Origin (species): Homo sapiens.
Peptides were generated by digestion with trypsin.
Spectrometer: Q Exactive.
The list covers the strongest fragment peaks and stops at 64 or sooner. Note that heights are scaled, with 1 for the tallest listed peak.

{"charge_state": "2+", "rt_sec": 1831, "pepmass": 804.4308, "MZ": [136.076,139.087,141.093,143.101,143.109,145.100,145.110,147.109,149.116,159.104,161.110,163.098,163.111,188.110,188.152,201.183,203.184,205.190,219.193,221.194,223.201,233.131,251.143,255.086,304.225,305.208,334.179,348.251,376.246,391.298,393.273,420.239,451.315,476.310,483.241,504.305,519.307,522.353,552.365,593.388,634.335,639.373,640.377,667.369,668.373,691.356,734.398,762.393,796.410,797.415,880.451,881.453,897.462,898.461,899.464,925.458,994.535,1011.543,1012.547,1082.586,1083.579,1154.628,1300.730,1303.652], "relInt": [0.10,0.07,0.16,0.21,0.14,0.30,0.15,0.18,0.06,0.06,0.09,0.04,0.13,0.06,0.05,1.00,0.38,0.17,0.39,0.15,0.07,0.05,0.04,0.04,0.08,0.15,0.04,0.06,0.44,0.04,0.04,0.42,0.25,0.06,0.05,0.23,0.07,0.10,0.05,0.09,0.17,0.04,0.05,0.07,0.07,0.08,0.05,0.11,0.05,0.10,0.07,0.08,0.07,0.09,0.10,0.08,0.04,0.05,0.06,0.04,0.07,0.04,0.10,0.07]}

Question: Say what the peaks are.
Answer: 420.239 [b(1)] | 451.315 [y(1)] | 634.335 [b(3)] | 762.393 [b(5)] | 136.076 [imm(Y)] | 925.458 [b(6)] | 691.356 [b(4)] | 897.462 [a(6)] | 519.307 [b(2)] | 734.398 [a(5)] | 552.365 [y(2)]

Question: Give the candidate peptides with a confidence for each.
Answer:
- [iTRAQ8plex]-DVDGAYMTK[iTRAQ8plex]	high

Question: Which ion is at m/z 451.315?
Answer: m/z 451.315 is identified as y(1), representing the last residue (K), charge 1+.

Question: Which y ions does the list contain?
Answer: y1 and y2.

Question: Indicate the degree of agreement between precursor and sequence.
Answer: Error -1.0 ppm vs. calculated m/z 804.4316.